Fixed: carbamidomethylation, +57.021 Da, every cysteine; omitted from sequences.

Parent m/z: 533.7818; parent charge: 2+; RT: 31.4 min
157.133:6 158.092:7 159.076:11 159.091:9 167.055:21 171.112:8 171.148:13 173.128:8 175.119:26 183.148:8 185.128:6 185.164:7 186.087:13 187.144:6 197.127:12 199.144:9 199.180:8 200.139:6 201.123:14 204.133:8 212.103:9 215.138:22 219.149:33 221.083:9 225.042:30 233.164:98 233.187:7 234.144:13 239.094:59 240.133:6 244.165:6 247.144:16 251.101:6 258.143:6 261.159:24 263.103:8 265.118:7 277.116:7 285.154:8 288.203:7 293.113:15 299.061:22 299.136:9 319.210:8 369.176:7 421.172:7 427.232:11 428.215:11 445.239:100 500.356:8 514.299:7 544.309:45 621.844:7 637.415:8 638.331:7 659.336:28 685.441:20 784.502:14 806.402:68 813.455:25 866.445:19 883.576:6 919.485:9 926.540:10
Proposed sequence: FLFDVPNSK (very strong)
Formula: C51H75N11O14; Theoretical neutral mass: 1065.5495 Da; Precursor mass error: -0.4 ppm; Cleavages seen: 6 of 8; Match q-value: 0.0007; Measured neutral mass: 1065.549 Da; Order not fixed by the main ion series: P6-N7, S8-K9
Annotated peaks: {"445.24": "y4", "233.16": "a2", "806.40": "y7", "544.31": "y5", "659.34": "y6", "261.16": "b2", "234.14": "y2", "427.23": "y4-H2O", "428.22": "y4-NH3", "919.49": "y8", "299.14": "internal PNS"}

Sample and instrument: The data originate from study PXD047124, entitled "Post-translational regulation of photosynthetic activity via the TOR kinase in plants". Origin (species): Nicotiana benthamiana. Digestion protease: trypsin. Precursors were fragmented using HCD; instrument: Q Exactive.